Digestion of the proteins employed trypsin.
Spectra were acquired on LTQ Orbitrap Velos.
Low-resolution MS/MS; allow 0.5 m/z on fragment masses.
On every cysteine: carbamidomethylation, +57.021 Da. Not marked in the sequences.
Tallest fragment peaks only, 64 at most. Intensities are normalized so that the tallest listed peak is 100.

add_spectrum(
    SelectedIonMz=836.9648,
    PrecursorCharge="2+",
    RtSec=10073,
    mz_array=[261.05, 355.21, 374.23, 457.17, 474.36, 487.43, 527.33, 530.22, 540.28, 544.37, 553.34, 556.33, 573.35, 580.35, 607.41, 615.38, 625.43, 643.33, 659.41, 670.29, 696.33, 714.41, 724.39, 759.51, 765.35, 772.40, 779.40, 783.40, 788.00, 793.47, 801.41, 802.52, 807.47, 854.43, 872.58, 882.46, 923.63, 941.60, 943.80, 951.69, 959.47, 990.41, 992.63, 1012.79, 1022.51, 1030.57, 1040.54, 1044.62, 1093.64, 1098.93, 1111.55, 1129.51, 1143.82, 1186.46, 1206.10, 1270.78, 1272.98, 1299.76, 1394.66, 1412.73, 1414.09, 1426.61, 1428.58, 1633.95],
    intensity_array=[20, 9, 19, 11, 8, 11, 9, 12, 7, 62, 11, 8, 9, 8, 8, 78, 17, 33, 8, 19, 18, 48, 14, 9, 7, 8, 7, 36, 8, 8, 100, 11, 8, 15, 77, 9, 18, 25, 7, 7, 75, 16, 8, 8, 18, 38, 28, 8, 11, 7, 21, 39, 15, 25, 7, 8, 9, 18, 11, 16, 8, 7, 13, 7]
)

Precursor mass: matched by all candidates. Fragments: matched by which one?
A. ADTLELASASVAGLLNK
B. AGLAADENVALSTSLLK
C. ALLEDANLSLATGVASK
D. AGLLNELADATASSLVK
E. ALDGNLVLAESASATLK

(A)
Matched b and y ions per candidate: 18 for A, 2 for B, 3 for C, 3 for D and 3 for E.

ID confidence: confident, 99%
Matched peaks: {"y2": 261.05, "y3": 374.23, "y4": 487.43, "y5-NH3": 527.33, "b5": 530.22, "y5": 544.37, "y6": 615.38, "b6-H2O": 625.43, "b6": 643.33, "b7-H2O": 696.33, "y7 or b7": 714.41, "b8-H2O": 783.40, "y8 or b8": 801.41, "b9-H2O": 854.43, "y9": 872.58, "y10 or b10": 959.47, "y11": 1030.57, "b11-H2O": 1040.54, "b12-H2O": 1111.55, "b12": 1129.51, "y12": 1143.82, "b13": 1186.46, "b14": 1299.76, "b15-H2O": 1394.66, "b15": 1412.73}